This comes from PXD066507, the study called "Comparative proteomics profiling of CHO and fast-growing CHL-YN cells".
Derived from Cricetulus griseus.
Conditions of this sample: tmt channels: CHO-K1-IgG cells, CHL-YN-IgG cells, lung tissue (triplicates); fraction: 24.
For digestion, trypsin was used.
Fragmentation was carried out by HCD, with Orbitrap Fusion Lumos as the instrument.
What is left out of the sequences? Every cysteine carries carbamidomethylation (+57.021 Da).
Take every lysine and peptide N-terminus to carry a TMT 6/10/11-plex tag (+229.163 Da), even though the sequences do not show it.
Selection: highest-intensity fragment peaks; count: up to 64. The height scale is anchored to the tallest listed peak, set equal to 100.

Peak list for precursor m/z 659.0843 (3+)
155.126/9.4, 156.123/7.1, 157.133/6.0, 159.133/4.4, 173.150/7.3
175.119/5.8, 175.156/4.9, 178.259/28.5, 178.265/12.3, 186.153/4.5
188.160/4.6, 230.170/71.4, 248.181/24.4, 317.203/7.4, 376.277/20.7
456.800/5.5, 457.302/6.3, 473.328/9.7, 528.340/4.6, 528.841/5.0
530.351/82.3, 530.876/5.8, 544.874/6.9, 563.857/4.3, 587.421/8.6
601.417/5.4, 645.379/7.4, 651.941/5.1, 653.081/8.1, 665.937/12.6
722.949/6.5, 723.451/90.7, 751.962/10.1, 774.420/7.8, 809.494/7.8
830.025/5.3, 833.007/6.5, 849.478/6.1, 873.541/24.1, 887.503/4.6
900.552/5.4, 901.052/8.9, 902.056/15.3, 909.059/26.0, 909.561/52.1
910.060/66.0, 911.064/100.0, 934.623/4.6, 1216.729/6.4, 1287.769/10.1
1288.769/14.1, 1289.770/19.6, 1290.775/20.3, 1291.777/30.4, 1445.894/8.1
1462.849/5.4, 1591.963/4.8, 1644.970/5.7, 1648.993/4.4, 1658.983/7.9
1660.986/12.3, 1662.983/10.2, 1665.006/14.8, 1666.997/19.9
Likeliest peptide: SGKKLEDGPK (firm, 99%)
Modifications: only the fixed ones
Monoisotopic mass: 1974.2285 Da
Bond coverage: 7 of 9
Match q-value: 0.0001
Precursor neutral mass: 1974.231 Da
Residues whose order the peaks leave open: G2-K4
What each peak is:
m/z 723.451: b7²⁺
m/z 530.351: y3
m/z 230.170: tag ion
m/z 376.277: y1
m/z 665.937: b6²⁺
m/z 751.962: b8²⁺
m/z 473.328: y2
m/z 653.081: precursor-H2O³⁺
m/z 1445.894: b7
m/z 774.420: y5
m/z 317.203: b1
m/z 645.379: y4
m/z 544.874: b4²⁺
m/z 601.417: b5²⁺
m/z 830.025: y9²⁺
m/z 887.503: y6